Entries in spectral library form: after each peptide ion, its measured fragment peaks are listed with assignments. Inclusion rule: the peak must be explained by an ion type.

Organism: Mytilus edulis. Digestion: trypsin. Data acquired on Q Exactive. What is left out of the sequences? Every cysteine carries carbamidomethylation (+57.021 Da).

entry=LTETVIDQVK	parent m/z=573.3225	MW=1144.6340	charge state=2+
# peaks
mass_to_charge = 84.045 intensity = 11 id = imm E-H2O
mass_to_charge = 84.081 intensity = 19 id = imm K-NH3
mass_to_charge = 86.096 intensity = 100 id = imm L/I
mass_to_charge = 101.071 intensity = 6 id = imm Q
mass_to_charge = 102.054 intensity = 13 id = imm E
mass_to_charge = 129.102 intensity = 20 id = y1-H2O+
mass_to_charge = 130.085 intensity = 10 id = y1-NH3+
mass_to_charge = 147.112 intensity = 18 id = y1+
mass_to_charge = 173.128 intensity = 11 id = int(TV-CO)
mass_to_charge = 183.111 intensity = 6 id = int(TV-H2O)
mass_to_charge = 185.164 intensity = 3 id = int(VI-CO)
mass_to_charge = 187.143 intensity = 28 id = a2+
mass_to_charge = 197.128 intensity = 24 id = b2-H2O+
mass_to_charge = 201.122 intensity = 6 id = int(TV)
mass_to_charge = 203.101 intensity = 3 id = int(TE-CO)
mass_to_charge = 213.086 intensity = 9 id = int(TE-H2O)
mass_to_charge = 213.157 intensity = 3 id = int(VI)
mass_to_charge = 215.138 intensity = 19 id = b2+
mass_to_charge = 228.133 intensity = 7 id = int(QV)
mass_to_charge = 231.096 intensity = 9 id = int(TE)
mass_to_charge = 244.092 intensity = 9 id = int(DQ)
mass_to_charge = 326.167 intensity = 3 id = b3-H2O+
mass_to_charge = 332.143 intensity = 3 id = int(TET)
mass_to_charge = 356.225 intensity = 3 id = y3-H2O+
mass_to_charge = 357.174 intensity = 10 id = int(IDQ)
mass_to_charge = 357.212 intensity = 8 id = y3-NH3+
mass_to_charge = 374.237 intensity = 7 id = y3+
mass_to_charge = 456.240 intensity = 3 id = int(VIDQ)
mass_to_charge = 489.263 intensity = 18 id = y4+
mass_to_charge = 526.284 intensity = 3 id = b5-H2O+
mass_to_charge = 602.349 intensity = 21 id = y5+
mass_to_charge = 701.417 intensity = 9 id = y6+
mass_to_charge = 802.464 intensity = 21 id = y7+
mass_to_charge = 931.505 intensity = 18 id = y8+
Match probability: 0.99